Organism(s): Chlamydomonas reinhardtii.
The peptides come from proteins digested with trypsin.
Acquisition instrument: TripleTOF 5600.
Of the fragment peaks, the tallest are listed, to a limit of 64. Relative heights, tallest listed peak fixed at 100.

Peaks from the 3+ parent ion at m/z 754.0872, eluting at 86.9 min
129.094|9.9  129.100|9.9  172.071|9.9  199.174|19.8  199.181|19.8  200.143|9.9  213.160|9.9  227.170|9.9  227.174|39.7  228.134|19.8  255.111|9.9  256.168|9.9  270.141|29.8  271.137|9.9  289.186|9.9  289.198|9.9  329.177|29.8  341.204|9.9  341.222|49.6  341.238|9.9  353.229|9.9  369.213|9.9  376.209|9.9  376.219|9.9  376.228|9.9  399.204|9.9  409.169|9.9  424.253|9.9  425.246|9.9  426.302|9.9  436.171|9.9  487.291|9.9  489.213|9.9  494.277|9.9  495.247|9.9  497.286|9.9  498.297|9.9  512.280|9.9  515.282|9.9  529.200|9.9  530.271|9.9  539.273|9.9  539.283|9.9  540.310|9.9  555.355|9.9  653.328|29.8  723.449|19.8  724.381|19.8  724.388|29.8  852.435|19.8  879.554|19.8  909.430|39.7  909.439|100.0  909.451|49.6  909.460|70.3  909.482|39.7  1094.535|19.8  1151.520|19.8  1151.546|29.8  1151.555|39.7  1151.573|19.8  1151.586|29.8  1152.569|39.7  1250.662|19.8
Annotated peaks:
289.186	y(3) +AAK
376.219	y(4) +S
539.283	y(5) +Y
270.141	y(5)++
653.328	y(6) +N
852.435	y(8) +QA
909.439	y(9) +G
1094.535	y(11) +NA
1151.546	y(12) +G
227.174	b(2) +II
341.222	b(3) +N
555.355	b(5) +IT
723.449	b(7)-H2O
199.181	a(2)
256.168	VVG internal
Best candidate: IINITSVVGIVGNAGQANYSAAK (high, 99%)
Share of listed intensity explained: 33%; Taxon: Chlamydomonas reinhardtii; Residues whose order the peaks leave open: I4-T5, S6-V11, N13-A14, Q16-A17, A21-K23